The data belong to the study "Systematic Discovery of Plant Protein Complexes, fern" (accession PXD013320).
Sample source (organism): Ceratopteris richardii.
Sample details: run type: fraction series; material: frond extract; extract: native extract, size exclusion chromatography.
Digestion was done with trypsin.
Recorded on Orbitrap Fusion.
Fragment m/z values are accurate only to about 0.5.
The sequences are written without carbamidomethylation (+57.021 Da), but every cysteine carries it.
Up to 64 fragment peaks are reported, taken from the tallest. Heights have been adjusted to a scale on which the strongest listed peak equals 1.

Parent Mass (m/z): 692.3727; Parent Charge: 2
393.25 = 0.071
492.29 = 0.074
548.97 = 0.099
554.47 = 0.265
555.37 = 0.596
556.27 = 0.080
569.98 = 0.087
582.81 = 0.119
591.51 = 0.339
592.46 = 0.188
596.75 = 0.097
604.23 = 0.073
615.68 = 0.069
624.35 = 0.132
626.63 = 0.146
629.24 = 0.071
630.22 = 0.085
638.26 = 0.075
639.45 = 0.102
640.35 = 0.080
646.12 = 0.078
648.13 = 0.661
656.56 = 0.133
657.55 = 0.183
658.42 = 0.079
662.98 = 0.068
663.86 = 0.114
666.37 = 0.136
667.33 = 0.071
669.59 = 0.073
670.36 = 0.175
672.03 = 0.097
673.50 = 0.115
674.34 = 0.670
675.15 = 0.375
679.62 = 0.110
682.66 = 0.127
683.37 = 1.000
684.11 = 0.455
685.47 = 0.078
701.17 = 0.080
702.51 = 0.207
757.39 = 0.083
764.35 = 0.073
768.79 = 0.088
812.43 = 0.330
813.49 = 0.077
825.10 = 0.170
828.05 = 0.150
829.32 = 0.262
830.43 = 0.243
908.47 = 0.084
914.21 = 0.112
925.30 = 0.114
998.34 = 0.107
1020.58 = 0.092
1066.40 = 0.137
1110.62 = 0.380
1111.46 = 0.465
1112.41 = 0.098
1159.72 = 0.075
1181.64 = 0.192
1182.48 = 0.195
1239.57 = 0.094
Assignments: 555.37 y(6), 1110.62 b(10), 812.43 y(8), 829.32 b(7), 1181.64 b(11), 666.37 y(7)-17, 908.47 b(8)-18 or y(9)-17, 556.27 y(6) M+1, 813.49 y(8) M+1, 667.33 y(7)-17 M+1
Peptide call: SLEELEQPALALA [99%]
Modifications: none; Molecular formula: C61H102N14O22; Theoretical neutral mass: 1382.7293 Da; Matched intensity: 19%; Backbone bonds with an ion: 4 of 12; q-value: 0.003; Protein match: Large ribosomal subunit protein bL27c (KP509_02G065700, A0A8T2V6R3); Location: 181-193; Protein's organism: Ceratopteris richardii; Precursor neutral mass: 1382.731 Da; Peptide ends: one end was not made by the enzyme